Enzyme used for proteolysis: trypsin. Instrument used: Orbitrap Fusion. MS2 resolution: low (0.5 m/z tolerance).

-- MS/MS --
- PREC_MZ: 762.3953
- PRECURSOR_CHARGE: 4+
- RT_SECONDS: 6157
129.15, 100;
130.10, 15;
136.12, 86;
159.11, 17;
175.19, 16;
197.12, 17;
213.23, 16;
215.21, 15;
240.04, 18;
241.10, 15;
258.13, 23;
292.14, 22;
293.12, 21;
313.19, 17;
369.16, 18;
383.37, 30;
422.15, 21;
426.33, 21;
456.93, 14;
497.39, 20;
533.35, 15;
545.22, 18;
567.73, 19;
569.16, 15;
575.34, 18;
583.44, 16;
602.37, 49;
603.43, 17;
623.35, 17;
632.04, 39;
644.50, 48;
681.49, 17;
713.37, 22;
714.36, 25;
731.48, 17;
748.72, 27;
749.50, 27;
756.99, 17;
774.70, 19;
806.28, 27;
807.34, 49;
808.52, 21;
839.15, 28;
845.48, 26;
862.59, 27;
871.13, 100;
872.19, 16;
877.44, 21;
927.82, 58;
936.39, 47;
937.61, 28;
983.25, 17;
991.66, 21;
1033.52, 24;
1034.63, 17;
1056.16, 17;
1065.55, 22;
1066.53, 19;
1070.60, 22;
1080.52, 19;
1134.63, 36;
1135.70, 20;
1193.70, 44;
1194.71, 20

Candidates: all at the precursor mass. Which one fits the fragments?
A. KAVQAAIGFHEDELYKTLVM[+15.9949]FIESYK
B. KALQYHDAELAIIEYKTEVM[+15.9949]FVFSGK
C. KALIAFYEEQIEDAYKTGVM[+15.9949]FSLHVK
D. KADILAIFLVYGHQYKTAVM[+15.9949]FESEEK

C, sequence KALIAFYEEQIEDAYKTGVM[+15.9949]FSLHVK.

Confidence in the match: 0.99
Peak annotations: y(3) 383.37; y(5) 583.44; y(7) 877.44; y(9) 1033.52; y(10) 1134.63; y(11)++ 632.04; y(15)++ 871.13; y(16)++ 927.82; y(17)++ 991.66; y(18)++ 1056.16; b(3) 313.19; b(4) 426.33; b(5) 497.39; b(6) 644.50; b(7) 807.34; b(8) 936.39; b(9) 1065.55; b(9)++ 533.35; b(10) 1193.70; y(1)-H2O 129.15; y(12)++ or y(6)-NH3 713.37; Y immonium 136.12; b(7) iso1 808.52; y(9) iso1 1034.63; b(9) iso1 1066.53; y(10) iso1 1135.70; b(10) iso1 1194.71